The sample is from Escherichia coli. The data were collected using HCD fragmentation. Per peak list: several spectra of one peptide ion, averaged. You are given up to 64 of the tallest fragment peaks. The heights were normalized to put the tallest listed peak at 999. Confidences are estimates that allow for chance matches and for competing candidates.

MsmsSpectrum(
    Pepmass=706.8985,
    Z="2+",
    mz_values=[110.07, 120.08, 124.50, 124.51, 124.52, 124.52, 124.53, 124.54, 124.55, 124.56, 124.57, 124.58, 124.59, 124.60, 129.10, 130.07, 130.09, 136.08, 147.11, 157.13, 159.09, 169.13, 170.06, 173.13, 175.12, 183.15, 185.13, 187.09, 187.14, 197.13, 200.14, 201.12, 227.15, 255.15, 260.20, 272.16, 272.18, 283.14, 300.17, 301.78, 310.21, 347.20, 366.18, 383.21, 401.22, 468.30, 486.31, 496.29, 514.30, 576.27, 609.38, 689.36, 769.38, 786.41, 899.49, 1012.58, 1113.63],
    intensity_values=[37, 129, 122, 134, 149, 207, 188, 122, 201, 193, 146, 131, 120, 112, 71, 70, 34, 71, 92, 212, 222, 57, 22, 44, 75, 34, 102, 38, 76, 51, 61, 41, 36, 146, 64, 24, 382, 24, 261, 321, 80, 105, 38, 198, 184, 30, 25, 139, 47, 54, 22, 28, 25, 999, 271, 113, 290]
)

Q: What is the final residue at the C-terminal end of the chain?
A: Arginine [R].

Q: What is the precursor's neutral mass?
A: In daltons, 1411.782, from (m/z − 1.00728) × 2.

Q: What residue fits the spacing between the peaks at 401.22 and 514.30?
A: Measured gap 113.08 versus residue mass 113.08: a match to leucine or isoleucine (L/I).

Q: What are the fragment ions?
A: 175.12 -> y1; 347.20 -> y3; 576.27 -> y6; 689.36 -> y7; 786.41 -> y8; 899.49 -> y9; 1012.58 -> y10; 1113.63 -> y11; 300.17 -> b2; 401.22 -> b3; 514.30 -> b4; 769.38 -> y8-NH3; 383.21 -> b3-H2O; 496.29 -> b4-H2O; 609.38 -> b5-H2O; 272.18 -> a2; 486.31 -> a4; 159.09 -> imm W

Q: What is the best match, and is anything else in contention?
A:
  WLTILPLGGDTAR (prob. 0.99)

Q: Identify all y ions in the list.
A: y1, y3, y6, y7, y8, y9, y10 and y11.

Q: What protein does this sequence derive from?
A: Iron(3+)-hydroxamate import system permease protein FhuB (fhuB, P06972), residues 544 to 556.

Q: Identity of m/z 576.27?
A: Ion: y6. m/z: 576.27. Corresponds to the last 6 residues (GGDTAR), charge 1+.

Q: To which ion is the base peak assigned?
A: mz=786.41; ion=y8; description=the last 8 residues (PLGGDTAR), charge 1+